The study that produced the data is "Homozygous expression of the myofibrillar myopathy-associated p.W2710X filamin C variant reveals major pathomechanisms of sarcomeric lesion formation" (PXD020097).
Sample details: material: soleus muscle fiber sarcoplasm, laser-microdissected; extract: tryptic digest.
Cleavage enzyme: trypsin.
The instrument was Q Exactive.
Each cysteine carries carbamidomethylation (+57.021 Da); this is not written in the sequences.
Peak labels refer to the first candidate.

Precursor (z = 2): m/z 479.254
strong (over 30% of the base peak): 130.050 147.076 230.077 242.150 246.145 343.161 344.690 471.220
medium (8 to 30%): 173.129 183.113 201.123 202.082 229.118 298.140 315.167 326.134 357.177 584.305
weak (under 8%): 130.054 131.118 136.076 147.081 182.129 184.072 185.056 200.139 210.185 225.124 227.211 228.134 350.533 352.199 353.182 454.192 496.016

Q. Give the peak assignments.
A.
ion	m/z
y1	147.076
y2	246.145
b2	230.077
b3	343.161
b4	471.220
b5	584.305
y1-NH3	130.050
y2-H2O	228.134
y2-NH3	229.118
y3-NH3	357.177
b3-NH3	326.134
b4-NH3	454.192
a2	202.082
a3	315.167
internal LQ	242.150

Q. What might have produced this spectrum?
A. NDLQLQVQ [99%]

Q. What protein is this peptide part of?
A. Myosin-2 (Myh2, G3UW82), residues 892 to 899; number of other genes with the same peptide: 7.

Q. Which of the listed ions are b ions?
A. b2, b3, b4 and b5.